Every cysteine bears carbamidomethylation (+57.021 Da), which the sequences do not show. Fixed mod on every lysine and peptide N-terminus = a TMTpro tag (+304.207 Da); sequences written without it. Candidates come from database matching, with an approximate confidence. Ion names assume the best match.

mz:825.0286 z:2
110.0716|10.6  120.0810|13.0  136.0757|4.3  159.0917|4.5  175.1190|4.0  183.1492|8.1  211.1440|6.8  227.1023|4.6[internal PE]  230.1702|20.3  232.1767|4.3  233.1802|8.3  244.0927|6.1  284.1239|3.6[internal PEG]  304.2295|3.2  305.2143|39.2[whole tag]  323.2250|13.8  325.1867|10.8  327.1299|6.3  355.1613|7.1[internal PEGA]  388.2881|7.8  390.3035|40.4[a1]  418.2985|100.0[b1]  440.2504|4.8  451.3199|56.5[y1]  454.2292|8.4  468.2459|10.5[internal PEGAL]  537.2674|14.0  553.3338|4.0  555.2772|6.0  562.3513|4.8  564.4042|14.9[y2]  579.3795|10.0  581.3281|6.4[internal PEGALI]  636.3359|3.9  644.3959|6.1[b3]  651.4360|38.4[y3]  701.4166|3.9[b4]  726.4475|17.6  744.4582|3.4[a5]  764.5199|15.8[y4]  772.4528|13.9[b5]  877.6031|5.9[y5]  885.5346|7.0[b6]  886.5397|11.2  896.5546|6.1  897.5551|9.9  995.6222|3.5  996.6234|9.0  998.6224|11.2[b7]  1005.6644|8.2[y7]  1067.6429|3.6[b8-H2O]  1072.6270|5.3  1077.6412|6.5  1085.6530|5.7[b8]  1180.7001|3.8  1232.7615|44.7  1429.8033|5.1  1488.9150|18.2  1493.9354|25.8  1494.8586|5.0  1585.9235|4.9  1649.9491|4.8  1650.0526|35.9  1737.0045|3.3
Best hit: LPEGALISIK (0.99)
Molecular formula: C64[13C]14H135N13[15N]4O20
Precursor mass error: +0.4 ppm
Matched intensity: 50%
Protein: lysophospholipase (PNPLA7, A0A9F2QA22)
Position in protein: 690-699
Protein's organism: Python bivittatus
Order not shown by the fragments: P2-E3

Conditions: Sample source (organism): Python bivittatus. Recorded for this sample: material: heart ventricle tissue; mixed: pooled feeding timepoints (TMT multiplex). Proteolysis was carried out with trypsin. Spectra were acquired on Q Exactive HF-X. These are deconvoluted peaks, so an ion of higher charge, the precursor included, can appear at its 1+ m/z.